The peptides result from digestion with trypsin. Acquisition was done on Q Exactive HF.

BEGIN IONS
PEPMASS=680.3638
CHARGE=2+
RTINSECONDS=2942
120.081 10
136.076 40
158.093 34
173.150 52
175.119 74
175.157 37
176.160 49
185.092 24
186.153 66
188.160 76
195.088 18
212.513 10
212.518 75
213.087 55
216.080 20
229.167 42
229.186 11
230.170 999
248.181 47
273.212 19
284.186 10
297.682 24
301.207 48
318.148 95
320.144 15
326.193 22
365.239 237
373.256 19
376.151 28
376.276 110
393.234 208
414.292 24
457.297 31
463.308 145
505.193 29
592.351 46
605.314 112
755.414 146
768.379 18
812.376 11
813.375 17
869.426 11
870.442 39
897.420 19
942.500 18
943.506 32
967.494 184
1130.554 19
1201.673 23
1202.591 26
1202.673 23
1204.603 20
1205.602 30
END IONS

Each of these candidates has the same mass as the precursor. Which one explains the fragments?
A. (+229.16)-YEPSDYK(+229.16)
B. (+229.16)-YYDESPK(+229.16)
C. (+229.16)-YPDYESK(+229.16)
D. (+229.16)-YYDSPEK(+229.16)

Answer: C, (+229.16)-YPDYESK(+229.16).

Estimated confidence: 99%
Explained peaks: 376.276 y1; 463.308 y2; 592.351 y3; 755.414 y4; 870.442 y5; 967.494 y6; 393.234 b1; 605.314 b3; 768.379 b4; 897.420 b5; 365.239 a1; 869.426 a5; 376.151 internal PDY; 505.193 internal PDYE; 136.076 imm. Y; 230.170 intact tag